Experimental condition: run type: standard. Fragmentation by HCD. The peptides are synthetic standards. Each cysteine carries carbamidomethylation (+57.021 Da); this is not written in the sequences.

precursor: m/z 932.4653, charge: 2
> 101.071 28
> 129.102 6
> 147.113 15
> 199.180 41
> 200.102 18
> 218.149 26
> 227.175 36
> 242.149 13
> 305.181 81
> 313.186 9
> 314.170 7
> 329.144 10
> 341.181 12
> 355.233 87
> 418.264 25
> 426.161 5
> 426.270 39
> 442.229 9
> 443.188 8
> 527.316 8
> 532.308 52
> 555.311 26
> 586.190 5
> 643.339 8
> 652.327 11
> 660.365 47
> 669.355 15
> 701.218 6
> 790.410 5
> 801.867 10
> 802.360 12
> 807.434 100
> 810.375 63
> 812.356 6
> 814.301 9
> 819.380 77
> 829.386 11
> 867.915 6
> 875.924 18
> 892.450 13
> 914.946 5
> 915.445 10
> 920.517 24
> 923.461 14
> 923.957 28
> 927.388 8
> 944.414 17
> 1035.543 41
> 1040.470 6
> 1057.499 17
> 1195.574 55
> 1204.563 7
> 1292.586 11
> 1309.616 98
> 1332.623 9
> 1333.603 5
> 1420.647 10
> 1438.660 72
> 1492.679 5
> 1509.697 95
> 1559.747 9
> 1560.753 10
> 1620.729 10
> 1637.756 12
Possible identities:
- LLQAENCDIFQNLSAK, 99%
Modifications: only the fixed ones
Elemental formula: C80H130N22O27S
Error: -1.9 ppm
Bonds covered: 15 of 15
Peak labels: 101.071 -> Imm-Q, 129.102 -> y(1)-H2O, 147.113 -> y(1), 199.180 -> a(2), 200.102 -> int. QA, 218.149 -> y(2), 227.175 -> b(2), 242.149 -> int. LQ, 305.181 -> y(3), 313.186 -> int. LQA, 329.144 -> int. QAE, 355.233 -> b(3), 418.264 -> y(4), 426.270 -> b(4), 442.229 -> int. LQAE, 443.188 -> int. QAEN, 527.316 -> a(5), 532.308 -> y(5), 555.311 -> b(5), 643.339 -> y(6)-NH3, 652.327 -> b(6)-NH3, 660.365 -> y(6), 669.355 -> b(6), 790.410 -> y(7)-NH3, 807.434 -> y(7), 810.375 -> y(14)-H2O²⁺, 812.356 -> b(7)-NH3, 819.380 -> y(14)²⁺, 829.386 -> b(7), 875.924 -> y(15)²⁺, 920.517 -> y(8), 923.461 -> precursor-H2O²⁺, 923.957 -> precursor-NH3²⁺, 927.388 -> b(8)-NH3, 944.414 -> b(8), 1035.543 -> y(9), 1040.470 -> b(9)-NH3, 1057.499 -> b(9), 1195.574 -> y(10), 1204.563 -> b(10), 1292.586 -> y(11)-NH3, 1309.616 -> y(11), 1332.623 -> b(11), 1420.647 -> y(12)-H2O, 1438.660 -> y(12), 1492.679 -> y(13)-NH3, 1509.697 -> y(13), 1559.747 -> b(13), 1560.753 -> b(13) isotope, 1620.729 -> y(14)-NH3, 1637.756 -> y(14)